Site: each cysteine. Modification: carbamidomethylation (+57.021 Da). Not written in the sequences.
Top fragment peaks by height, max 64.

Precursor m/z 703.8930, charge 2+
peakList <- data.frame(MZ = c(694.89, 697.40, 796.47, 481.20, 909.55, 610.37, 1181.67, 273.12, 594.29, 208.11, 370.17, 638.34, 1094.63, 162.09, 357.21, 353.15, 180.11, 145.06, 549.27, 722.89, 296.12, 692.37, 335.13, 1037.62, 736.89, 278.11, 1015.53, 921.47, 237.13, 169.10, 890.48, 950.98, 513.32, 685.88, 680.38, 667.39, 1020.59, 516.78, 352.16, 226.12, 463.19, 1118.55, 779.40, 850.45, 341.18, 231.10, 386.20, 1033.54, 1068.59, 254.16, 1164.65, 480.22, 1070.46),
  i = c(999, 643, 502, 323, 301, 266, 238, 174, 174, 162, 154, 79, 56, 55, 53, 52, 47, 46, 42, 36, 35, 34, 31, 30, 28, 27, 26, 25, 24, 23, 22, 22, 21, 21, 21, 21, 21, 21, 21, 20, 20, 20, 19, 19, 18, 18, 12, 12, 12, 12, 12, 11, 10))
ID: QPSGQLVSPRPAGL
Estimated confidence: confident
Modified residues: none; Formula: C61H103N19O19; Calculated mass: 1405.7678 Da; Bonds covered: 10 of 13; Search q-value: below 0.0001; Protein's organism: Mus musculus; Residues the ladder does not order: Q1-P2, P11-G13
Annotation: 145.06 (int SG), 169.10 (int PA), 208.11 (b2-H2O+), 226.12 (b2+), 254.16 (int PR), 273.12 (int SGQ), 296.12 (b3-NH3+), 352.16 (b4-H2O+), 353.15 (b4-NH3+), 357.21 (y4+), 370.17 (b4+), 386.20 (int SGQL), 480.22 (b5-H2O+), 481.20 (b5-NH3+), 513.32 (y5+), 516.78 (b10-H2O++), 594.29 (b6-NH3+), 610.37 (y6+), 638.34 (b13++), 692.37 (b7-H2O+), 694.89 (precursor-H2O++), 697.40 (y7+), 779.40 (b8-H2O+), 796.47 (y8+), 909.55 (y9+), 1020.59 (y10-NH3+), 1033.54 (b10-NH3+), 1037.62 (y10+), 1094.63 (y11+), 1181.67 (y12+)

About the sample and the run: Peptides analyzed as is, no protease digest. Source instrument: Q Exactive.